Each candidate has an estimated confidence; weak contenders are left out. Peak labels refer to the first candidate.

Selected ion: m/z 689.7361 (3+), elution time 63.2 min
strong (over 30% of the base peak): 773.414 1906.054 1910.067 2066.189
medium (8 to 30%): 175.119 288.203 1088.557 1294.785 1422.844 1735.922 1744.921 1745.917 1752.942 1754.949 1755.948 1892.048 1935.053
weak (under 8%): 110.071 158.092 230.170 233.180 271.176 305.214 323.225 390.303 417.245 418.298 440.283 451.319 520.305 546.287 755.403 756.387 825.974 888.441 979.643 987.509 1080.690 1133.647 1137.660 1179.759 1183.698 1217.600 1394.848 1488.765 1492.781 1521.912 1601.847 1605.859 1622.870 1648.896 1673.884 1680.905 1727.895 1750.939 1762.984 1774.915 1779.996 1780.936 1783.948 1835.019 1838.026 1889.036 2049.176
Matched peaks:
ion	m/z
y1-NH3	158.092
y1	175.119
y2-NH3	271.176
y2	288.203
intact tag	305.214
a1	390.303
y3	417.245
b1	418.298
y4	546.287
y6-H2O	755.403
y6-NH3	756.387
y6	773.414
b9++	825.974
y7	888.441
b3	979.643
y8	987.509
b4	1080.690
y9	1088.557
b5	1179.759
y10	1217.600
b6	1294.785
a7	1394.848
b7	1422.844
b8	1521.912
b10-NH3	1762.984
b10	1779.996
Plausible peptides:
1. (+304.21)-IK(+304.21)ETVDQVEELR | secure
Mods: a TMTpro tag on the N-terminus and a TMTpro tag on K2 | Calculated monoisotopic mass: 2066.1869 Da | Share of listed intensity explained: 27% | Cleavages seen: 11 of 11 | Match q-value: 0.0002 | Observed mass: 2066.186 Da

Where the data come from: Species: Rattus norvegicus. Conditions of this sample: material: hippocampus; time: aged (70 weeks old at start); tmt mix: ethanol gavage and water gavage rats; fraction: 23. Protease used: trypsin. Mass spectrometer used: Q Exactive HF.